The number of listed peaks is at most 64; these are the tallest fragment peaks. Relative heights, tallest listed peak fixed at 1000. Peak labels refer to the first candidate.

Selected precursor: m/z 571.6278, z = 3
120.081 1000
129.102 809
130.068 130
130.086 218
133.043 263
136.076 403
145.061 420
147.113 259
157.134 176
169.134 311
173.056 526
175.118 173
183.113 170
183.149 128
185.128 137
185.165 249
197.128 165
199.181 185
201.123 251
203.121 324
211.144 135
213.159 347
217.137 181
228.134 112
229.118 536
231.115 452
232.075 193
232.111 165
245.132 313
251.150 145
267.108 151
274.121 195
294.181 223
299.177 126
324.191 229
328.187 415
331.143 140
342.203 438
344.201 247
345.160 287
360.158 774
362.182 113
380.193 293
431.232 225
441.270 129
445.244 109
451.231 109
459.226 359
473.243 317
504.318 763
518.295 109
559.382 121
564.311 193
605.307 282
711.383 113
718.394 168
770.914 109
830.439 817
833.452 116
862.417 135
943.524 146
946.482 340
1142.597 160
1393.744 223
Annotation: 147.113: y1 +K, 294.181: y2 +F, 504.318: y4 +PL, 830.439: y7 +PND, 943.524: y8 +L, 1393.744: y12, 770.914: y13²⁺ +F, 173.056: b1 +(carb)-E, 129.102: y1-H2O, 130.086: y1-NH3, 145.061: a1, 362.182: int. LEH-H2O, 380.193: int. LEH, 451.231: int. ALEH, 473.243: int. DPLF, 120.081: imm. F
First choice: (carb)-EFALEHLPNDPLFK (confidence 0.90)
Molecular formula: C80H117N19O23; Calculated mass: 1711.8570 Da; Intensity explained: 36%

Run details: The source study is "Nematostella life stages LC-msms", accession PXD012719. The sample was sourced from Nematostella vectensis. Peptides were produced with trypsin as the protease. Instrument: Q Exactive. Fragments with a clear isotope pattern were recalculated as singly charged ions.